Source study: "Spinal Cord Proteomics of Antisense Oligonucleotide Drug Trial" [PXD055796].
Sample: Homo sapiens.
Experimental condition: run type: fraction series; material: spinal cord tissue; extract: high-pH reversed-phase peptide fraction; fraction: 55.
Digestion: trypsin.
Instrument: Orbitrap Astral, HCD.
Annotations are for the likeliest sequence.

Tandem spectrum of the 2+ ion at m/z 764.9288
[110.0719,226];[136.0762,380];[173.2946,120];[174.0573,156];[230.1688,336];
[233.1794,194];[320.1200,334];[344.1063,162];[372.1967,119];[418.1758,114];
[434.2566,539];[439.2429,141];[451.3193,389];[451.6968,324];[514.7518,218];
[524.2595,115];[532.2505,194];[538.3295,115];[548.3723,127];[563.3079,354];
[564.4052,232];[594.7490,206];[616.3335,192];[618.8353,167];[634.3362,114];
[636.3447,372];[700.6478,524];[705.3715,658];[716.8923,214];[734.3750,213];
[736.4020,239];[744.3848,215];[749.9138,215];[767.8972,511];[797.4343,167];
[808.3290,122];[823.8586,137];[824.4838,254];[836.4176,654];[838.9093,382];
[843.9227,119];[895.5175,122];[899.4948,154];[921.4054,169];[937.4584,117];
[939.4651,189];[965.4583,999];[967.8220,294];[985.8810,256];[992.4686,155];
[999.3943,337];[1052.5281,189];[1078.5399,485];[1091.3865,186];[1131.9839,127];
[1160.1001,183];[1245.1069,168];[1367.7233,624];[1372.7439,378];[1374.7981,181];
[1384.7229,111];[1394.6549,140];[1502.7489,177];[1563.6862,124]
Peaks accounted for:
451.3193: y1 +K[TMTpro]
564.4052: y2 +L
824.4838: y4 +ME
895.5175: y5 +A
434.2566: b1 +[TMTpro]-E
563.3079: b2 +E
634.3362: b3 +A
705.3715: b4 +A
836.4176: b5 +M
965.4583: b6 +E
1078.5399: b7 +L
616.3335: b3-H2O
937.4584: a6
Plausible peptides:
#1 [TMTpro]-EEAAMELK[TMTpro] (confidence 99%)
Monoisotopic mass: 1527.8464 Da | Intensity explained: 31% | Bonds covered: 7 of 7 | Organism: Homo sapiens